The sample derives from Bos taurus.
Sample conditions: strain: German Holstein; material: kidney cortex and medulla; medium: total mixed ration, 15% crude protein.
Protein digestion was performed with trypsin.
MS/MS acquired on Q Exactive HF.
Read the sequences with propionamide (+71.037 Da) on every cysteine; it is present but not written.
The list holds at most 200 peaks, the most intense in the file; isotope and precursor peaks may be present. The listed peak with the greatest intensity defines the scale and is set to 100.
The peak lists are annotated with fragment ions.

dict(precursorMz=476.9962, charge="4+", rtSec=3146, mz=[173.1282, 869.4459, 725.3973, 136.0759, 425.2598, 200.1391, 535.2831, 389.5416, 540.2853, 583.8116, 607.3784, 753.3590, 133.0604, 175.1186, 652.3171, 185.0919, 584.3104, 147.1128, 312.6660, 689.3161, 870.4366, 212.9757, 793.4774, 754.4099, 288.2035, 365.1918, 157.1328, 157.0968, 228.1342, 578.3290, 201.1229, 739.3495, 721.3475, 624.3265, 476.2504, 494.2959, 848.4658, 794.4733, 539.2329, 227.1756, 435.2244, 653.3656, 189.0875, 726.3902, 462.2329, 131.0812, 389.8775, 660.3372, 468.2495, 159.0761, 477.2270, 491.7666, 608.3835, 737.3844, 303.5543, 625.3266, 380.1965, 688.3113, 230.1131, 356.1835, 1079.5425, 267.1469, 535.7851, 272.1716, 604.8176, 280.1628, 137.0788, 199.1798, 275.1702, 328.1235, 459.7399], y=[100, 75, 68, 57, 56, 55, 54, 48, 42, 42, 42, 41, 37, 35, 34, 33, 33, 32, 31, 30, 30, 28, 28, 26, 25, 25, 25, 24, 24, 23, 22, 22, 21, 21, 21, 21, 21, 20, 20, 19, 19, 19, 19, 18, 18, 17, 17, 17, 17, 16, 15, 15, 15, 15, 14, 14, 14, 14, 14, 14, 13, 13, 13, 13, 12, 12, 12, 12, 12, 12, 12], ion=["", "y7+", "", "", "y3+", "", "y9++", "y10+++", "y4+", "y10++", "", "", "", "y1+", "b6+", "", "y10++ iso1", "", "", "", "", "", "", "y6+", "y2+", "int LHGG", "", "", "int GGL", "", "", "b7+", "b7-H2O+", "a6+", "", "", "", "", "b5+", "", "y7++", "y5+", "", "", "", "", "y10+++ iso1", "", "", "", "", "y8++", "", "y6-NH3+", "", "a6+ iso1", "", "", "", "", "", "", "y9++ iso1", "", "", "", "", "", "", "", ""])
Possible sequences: {"CLHGGLSPSIDTLDHIR": "99%"}
Modifications: only the fixed ones | Molecular formula: C81H133N25O26S | Precursor error: -0.9 ppm | Specificity: one end was not made by the enzyme | Order not shown by the fragments: C1-G5